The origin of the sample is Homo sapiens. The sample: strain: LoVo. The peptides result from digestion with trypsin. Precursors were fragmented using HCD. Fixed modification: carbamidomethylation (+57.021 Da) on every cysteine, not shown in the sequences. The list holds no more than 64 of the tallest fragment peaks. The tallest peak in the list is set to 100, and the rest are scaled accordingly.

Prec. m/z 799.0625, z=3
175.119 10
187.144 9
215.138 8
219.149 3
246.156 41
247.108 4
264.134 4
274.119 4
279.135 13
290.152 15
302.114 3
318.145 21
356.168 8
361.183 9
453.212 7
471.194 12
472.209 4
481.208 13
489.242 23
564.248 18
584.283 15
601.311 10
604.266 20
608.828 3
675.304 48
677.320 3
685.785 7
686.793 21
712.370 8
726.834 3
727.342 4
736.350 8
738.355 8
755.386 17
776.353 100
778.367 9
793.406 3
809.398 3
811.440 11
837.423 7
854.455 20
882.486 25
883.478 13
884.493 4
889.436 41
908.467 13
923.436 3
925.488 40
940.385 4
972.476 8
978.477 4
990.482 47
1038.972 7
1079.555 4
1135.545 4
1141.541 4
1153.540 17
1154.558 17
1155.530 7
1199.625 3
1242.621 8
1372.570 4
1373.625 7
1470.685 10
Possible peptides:
1. AFHDLK[Carbamyl]VAPGYYTLTADQDAR [0.99]
Modifications: carbamylation on K6
Formula: C107H159N29O34
Theoretical neutral mass: 2394.1604 Da
Error: +2.2 ppm
From protein: Integrin beta-4 (ITGB4, P16144)
Taxon: Homo sapiens
Precursor neutral mass: 2394.166 Da
Identified fragments: 776.35 -> y7 | 675.30 -> y6 | 990.48 -> y9 | 889.44 -> y8 | 246.16 -> y2 | 925.49 -> b8 | 489.24 -> y4 | 318.15 -> internal PGY | 854.46 -> b7 | 604.27 -> y5 | 755.39 -> b6 | 1153.54 -> y10 | 584.28 -> b5 | 481.21 -> internal PGYY | 908.47 -> b8-NH3 | 471.19 -> b4 | 175.12 -> y1 | 1470.69 -> y13 | 187.14 -> internal TL-CO | 361.18 -> y3 | 972.48 -> y9-H2O | 215.14 -> internal TL | 738.36 -> b6-NH3 | 356.17 -> b3 | 1242.62 -> b11 | 1373.63 -> y12 | 837.42 -> b7-NH3 | 472.21 -> y4-NH3 | 1135.55 -> y10-H2O | 1079.56 -> b10 | 727.34 -> y13-NH3^2 | 726.83 -> y13-H2O^2